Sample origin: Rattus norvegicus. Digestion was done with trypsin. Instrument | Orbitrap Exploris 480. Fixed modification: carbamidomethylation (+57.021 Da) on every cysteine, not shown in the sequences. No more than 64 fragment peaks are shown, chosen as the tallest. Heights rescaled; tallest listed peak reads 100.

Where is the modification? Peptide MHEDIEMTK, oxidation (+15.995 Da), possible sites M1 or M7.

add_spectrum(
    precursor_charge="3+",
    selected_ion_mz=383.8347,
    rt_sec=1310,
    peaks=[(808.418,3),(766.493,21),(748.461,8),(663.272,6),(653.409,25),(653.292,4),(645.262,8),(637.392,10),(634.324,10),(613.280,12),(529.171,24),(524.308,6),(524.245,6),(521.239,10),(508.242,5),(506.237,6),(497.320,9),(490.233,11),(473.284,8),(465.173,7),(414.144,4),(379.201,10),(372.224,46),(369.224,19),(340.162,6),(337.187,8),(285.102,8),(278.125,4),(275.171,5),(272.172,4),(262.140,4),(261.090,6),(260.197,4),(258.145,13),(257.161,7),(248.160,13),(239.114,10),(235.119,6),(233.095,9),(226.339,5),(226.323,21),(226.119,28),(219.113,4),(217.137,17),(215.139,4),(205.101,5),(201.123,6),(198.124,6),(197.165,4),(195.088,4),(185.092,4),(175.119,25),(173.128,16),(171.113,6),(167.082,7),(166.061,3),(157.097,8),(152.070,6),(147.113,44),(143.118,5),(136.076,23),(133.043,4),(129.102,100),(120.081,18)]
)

The fragment evidence, b2 at 285.102, y3 at 379.201 and b4 at 529.171, agrees with M1 but not with M7. Modified at M1: M(+15.99)HEDIEMTK.

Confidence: secure, 99%
Identified fragments:
129.102 → y1-H2O
147.113 → y1
248.160 → y2
285.102 → b2
379.201 → y3
414.144 → b3
465.173 → b4-CH4SO
490.233 → y4-H2O
508.242 → y4
529.171 → b4